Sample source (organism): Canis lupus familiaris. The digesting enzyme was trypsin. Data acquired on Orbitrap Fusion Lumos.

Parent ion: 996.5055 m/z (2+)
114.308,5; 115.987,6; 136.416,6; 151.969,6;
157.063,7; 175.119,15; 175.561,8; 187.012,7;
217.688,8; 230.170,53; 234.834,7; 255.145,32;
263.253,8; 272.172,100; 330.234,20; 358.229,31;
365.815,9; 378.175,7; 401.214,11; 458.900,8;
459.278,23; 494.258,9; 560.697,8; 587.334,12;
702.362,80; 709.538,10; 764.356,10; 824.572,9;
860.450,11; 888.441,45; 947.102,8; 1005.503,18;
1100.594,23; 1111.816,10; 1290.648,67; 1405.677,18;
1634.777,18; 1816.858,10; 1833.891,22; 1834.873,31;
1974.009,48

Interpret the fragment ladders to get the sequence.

Precursor neutral mass is 1990.996 Da (m/z 996.5055, charge state 2+).

Start at 19.018 (water plus a proton) and follow the y series from the C-terminus:
y1 175.119: +156.101 = R
y2 272.172: +97.053 = P
y3 401.214: +129.042 = E
y 764.356: +363.142 = an unread stretch
y 1005.503: +241.147 = a gap that may be L/I + Q (this step gives no order)
y 1290.648: +285.145 = a gap that may be E + R, or V + W (this step gives no order)
y 1405.677: +115.029 = D
y 1634.777: +229.100 = a gap that may be Q + T (this step gives no order)
Interval from the last y ion to the full peptide (MH+): 357.23 = Q with the terminal +229.16

b-ion ladder, read starting at the N-terminus, from a single proton (1.007):
b1 358.229: +357.222 = Q with the terminal +229.16
b2 459.278: +101.049 = T
b3 587.334: +128.056 = Q
b4 702.362: +115.028 = D
b5 888.441: +186.079 = W
b7 1100.594: +212.153 = a gap that may be L/I + V (this step gives no order)

The complement of y 1005.503 lies 99.07 from b 888.441: V
The complement of y 1005.503 lies 113.09 from b 1100.594: L/I
The complement of y 764.356 lies 128.06 from b 1100.594: Q

From these steps alone: [+229.1629]-QTQDWVLQ<363.142>EPR. Any L could be I.

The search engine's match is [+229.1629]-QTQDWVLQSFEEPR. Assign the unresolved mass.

363.142: SFE, 363.143 by calculation
Total: 1990.995 Da calculated, 1990.996 Da from the precursor.

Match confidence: near certain, 99%
What each peak is:
175.119 y1
230.170 tag ion
255.145 y2-NH3
272.172 y2
330.234 a1
358.229 b1
401.214 y3
459.278 b2
587.334 b3
702.362 b4
764.356 y6
860.450 a5
888.441 b5
1005.503 y8
1100.594 b7
1290.648 y10
1405.677 y11
1634.777 y13